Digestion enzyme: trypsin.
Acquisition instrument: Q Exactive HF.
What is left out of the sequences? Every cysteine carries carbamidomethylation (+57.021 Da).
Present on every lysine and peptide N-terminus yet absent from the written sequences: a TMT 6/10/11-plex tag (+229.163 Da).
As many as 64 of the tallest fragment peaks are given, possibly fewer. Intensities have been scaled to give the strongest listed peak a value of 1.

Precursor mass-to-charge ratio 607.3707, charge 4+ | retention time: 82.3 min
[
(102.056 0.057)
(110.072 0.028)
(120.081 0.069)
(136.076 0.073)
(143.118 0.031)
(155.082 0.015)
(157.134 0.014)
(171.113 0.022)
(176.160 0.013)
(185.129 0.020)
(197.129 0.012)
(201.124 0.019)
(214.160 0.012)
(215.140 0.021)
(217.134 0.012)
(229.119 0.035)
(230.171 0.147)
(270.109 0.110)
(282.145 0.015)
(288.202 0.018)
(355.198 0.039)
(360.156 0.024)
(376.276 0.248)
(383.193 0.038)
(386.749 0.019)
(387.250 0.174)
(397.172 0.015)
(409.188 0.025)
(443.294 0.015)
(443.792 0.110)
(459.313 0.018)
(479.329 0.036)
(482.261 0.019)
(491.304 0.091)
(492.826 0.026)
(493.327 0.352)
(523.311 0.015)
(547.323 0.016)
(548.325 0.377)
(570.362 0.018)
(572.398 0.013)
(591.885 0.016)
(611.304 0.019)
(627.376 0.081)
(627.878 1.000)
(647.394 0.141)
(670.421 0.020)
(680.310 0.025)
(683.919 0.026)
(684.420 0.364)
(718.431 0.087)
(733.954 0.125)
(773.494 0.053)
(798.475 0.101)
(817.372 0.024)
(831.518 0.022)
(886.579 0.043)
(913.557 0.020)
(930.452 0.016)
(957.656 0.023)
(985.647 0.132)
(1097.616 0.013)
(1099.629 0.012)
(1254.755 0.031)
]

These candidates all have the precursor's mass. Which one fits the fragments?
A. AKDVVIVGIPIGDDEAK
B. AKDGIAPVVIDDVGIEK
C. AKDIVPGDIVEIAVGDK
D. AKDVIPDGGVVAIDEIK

AKDIVPGDIVEIAVGDK (C).

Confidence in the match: almost certain, 99%
Identified fragments:
ion	m/z
b8^2	627.878
y3	548.325
b9^2	684.420
b5^2	493.327
y1	376.276
b3^2	387.250
cleaved tag	230.171
y4	647.394
b5	985.647
b10^2	733.954
b4^2	443.792
PGD internal	270.109
b11^2	798.475
y2	491.304
y5	718.431
Imm-E	102.056
b3	773.494
b4	886.579
PGDI internal	383.193
DI internal	229.119
AV-CO internal	143.118
b8	1254.755
a5	957.656
y6	831.518
AV internal	171.113
IA internal	185.129
PGDIVE internal	611.304
PGDIV internal	482.261
DI-CO internal	201.124
b7^2	570.362
PG internal	155.082
IA-CO internal	157.134
VP internal	197.129